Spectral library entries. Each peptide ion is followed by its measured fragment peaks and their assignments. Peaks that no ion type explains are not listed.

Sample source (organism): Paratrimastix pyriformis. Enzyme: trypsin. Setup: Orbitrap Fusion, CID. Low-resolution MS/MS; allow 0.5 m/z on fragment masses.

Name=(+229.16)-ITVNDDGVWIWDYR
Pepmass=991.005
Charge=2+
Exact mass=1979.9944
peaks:
mz:315.32 ab:48 (a1)
mz:321.25 ab:35 (y2-NH3)
mz:338.22 ab:585 (y2)
mz:343.38 ab:135 (b1)
mz:444.36 ab:113 (b2)
mz:453.11 ab:50 (y3)
mz:525.37 ab:49 (b3-H2O)
mz:543.33 ab:70 (b3)
mz:639.19 ab:86 (y4)
mz:752.34 ab:94 (y5)
mz:772.40 ab:513 (b5)
mz:773.46 ab:32 (b5 iso1)
mz:869.52 ab:36 (b6-H2O)
mz:887.52 ab:978 (b6)
mz:938.44 ab:178 (y6)
mz:944.43 ab:85 (b7)
mz:982.32 ab:274 (precursor-H2O 2+)
mz:1015.67 ab:78 (a8)
mz:1043.52 ab:307 (b8)
mz:1044.62 ab:31 (b8 iso1)
mz:1094.59 ab:1000 (y8)
mz:1095.55 ab:121 (y8 iso1)
mz:1209.66 ab:535 (y9)
mz:1324.80 ab:105 (b10-H2O)
mz:1342.79 ab:229 (b10)
mz:1343.83 ab:58 (b10 iso1)
mz:1438.73 ab:207 (y11)
mz:1528.80 ab:56 (b11)
mz:1537.75 ab:101 (y12)
mz:1538.58 ab:37 (y12 iso1)
mz:1625.94 ab:41 (b12-H2O)
mz:1638.81 ab:337 (y13)
mz:1639.69 ab:51 (y13 iso1)
mz:1643.88 ab:856 (b12)
mz:1644.98 ab:157 (b12 iso1)
mz:1806.98 ab:47 (b13)
//
Estimated probability: 0.99

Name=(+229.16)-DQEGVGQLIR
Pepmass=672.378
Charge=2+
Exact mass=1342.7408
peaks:
mz:271.27 ab:53 (y2-NH3)
mz:345.19 ab:433 (b1)
mz:384.34 ab:57 (y3-NH3)
mz:401.31 ab:47 (y3)
mz:445.24 ab:41 (a2)
mz:473.23 ab:134 (b2)
mz:569.29 ab:43 (y5-NH3)
mz:574.41 ab:145 (a3)
mz:586.27 ab:143 (y5)
mz:602.23 ab:431 (b3)
mz:641.42 ab:67 (b4-H2O)
mz:659.32 ab:262 (b4)
mz:660.33 ab:109 (b4 iso1)
mz:663.58 ab:1000 (precursor-H2O 2+)
mz:685.37 ab:44 (y6)
mz:742.45 ab:647 (y7)
mz:758.31 ab:435 (b5)
mz:815.45 ab:91 (b6)
mz:853.49 ab:38 (y8-H2O)
mz:871.52 ab:150 (y8)
mz:943.48 ab:459 (b7)
mz:982.48 ab:112 (y9-NH3)
mz:999.63 ab:655 (y9)
mz:1056.66 ab:431 (b8)
mz:1169.75 ab:455 (b9)
//
Estimated probability: 0.99

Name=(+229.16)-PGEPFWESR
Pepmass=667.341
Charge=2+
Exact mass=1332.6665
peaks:
mz:245.19 ab:81 (y2-NH3)
mz:262.20 ab:622 (y2)
mz:485.19 ab:148 (a3)
mz:513.29 ab:786 (b3)
mz:514.30 ab:43 (b3 iso1)
mz:560.20 ab:57 (y4-NH3)
mz:658.36 ab:519 (precursor-H2O 2+)
mz:757.46 ab:251 (b5)
mz:821.43 ab:866 (y6)
mz:915.50 ab:63 (a6)
mz:943.43 ab:268 (b6)
mz:989.54 ab:68 (y8-H2O)
mz:1007.48 ab:98 (y8)
mz:1072.54 ab:1000 (b7)
mz:1073.60 ab:145 (b7 iso1)
mz:1159.53 ab:204 (b8)
//
Estimated probability: 0.99